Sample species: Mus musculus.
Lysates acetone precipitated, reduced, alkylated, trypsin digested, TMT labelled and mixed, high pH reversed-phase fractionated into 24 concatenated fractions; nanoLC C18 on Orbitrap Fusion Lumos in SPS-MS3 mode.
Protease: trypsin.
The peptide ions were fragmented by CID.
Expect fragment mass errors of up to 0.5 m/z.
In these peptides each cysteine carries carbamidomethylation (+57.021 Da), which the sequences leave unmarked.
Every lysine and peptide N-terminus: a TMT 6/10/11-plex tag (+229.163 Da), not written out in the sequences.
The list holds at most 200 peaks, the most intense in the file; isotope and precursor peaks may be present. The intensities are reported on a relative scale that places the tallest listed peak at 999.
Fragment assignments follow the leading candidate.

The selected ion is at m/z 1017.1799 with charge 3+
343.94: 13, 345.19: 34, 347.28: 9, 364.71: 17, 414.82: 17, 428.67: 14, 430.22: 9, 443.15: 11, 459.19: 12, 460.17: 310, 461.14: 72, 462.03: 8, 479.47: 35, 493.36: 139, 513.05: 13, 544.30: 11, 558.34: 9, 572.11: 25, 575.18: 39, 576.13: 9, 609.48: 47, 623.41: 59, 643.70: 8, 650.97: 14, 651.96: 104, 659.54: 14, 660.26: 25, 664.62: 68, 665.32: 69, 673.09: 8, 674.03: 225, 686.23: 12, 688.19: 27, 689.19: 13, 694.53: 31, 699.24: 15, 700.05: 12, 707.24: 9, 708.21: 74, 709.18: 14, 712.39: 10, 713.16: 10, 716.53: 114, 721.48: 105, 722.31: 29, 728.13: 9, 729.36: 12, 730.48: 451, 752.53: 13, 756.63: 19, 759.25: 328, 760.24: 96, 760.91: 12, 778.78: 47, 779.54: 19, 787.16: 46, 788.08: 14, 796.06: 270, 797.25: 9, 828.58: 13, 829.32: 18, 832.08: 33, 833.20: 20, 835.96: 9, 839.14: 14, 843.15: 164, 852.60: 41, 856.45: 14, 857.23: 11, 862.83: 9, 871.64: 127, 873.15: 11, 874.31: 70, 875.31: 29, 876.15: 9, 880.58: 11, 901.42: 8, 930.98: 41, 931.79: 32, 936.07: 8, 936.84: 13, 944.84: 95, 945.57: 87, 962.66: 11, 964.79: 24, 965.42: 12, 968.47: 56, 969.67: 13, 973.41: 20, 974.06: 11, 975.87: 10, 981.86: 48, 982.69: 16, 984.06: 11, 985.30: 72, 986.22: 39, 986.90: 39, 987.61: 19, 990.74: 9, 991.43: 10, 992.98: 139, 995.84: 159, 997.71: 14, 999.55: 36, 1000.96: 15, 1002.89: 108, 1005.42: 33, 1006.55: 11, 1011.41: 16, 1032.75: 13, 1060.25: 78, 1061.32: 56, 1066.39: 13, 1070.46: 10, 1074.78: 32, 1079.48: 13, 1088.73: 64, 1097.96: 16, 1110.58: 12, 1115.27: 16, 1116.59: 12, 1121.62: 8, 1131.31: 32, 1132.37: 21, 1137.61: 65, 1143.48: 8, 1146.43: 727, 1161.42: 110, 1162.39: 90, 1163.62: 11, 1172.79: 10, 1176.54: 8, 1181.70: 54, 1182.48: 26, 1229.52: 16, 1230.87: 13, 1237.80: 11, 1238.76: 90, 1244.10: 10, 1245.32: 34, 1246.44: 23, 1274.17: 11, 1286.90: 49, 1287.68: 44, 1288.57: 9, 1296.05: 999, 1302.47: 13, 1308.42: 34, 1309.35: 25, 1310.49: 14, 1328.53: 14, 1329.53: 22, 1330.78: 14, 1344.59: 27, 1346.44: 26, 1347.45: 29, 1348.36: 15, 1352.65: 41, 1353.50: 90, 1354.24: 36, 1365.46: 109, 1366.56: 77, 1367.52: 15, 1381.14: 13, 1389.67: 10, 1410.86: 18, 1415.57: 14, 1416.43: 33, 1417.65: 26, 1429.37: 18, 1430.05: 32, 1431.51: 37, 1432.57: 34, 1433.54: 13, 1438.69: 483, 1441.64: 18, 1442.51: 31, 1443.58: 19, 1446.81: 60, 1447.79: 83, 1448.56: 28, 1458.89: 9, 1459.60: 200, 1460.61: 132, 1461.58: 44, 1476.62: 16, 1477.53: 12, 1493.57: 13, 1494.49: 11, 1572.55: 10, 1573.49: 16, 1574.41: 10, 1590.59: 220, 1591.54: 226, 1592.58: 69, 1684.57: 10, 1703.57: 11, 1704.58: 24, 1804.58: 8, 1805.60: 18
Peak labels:
y4 460.17
y5 575.18
y6 688.19
y7 759.25
y8 874.31
y10 1161.42
y11 1308.42
y12 1365.46
y14 1590.59
y14(2+) 796.06
y23(2+) 1353.50
b3 572.11
b6 985.30
b6(2+) 493.36
b10 1459.60
b10(2+) 730.48
b11(2+) 778.78
b13(2+) 871.64
b14(2+) 944.84
b15(2+) 995.84
b17(2+) 1146.43
b23(2+) 1438.69
b9-NH3 1329.53
b10-H2O(2+) 721.48
b9(2+) or y12-H2O(2+) 674.03
b12(2+) or y15-H2O(2+) 843.15
y22(2+) or b20(2+) 1296.05
y4+i 461.14
y5+i 576.13
y6+i 689.19
y7+i 760.24
y8+i 875.31
b6+i 986.22
y10+i 1162.39
y11+i 1309.35
y12+i 1366.56
b10+i 1460.61
y14+i 1591.54
Top hit: DNIRQEPYTLPQGFTWDALDLGDR
Conf.: 0.99
Modifications: only the fixed ones; Formula: C133[13C]4H206N35[15N]O43; Precursor mass error: +1.1 ppm; Cleavages seen: 15 of 23; Source protein: Glycylpeptide N-tetradecanoyltransferase 1 (Nmt1, O70310); Protein positions: 143-166; Stretches of unproven order: N2-I3, R4-E6, P7-L10, L21-D23